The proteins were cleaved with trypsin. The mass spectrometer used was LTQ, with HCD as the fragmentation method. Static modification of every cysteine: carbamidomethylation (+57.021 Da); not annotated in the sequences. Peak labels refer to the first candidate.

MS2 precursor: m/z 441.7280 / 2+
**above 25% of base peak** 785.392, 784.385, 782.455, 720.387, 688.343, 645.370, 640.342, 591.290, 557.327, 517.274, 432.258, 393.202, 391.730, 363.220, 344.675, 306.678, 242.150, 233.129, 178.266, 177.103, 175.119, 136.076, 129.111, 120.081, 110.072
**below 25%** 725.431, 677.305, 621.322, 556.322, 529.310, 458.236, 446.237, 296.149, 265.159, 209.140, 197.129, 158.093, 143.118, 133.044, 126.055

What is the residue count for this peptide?
8 residues in total.

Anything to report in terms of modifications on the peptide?
Negative.

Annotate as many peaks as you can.
Imm-F = 120.081; y1-NH3 = 158.093; y1 = 175.119; b2-H2O = 177.103; y5++ = 296.149; y6++ = 344.675; y7++ = 393.202; b5 = 446.237; y5 = 591.290; y6 = 688.343; y7 = 785.392

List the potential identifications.
PPPPGFDR
Confidence: 0.99
Not ruled out: -

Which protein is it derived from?
Antifreeze protein (NXC12_CH03046, A0AAN1EKN5), residues 49 to 56.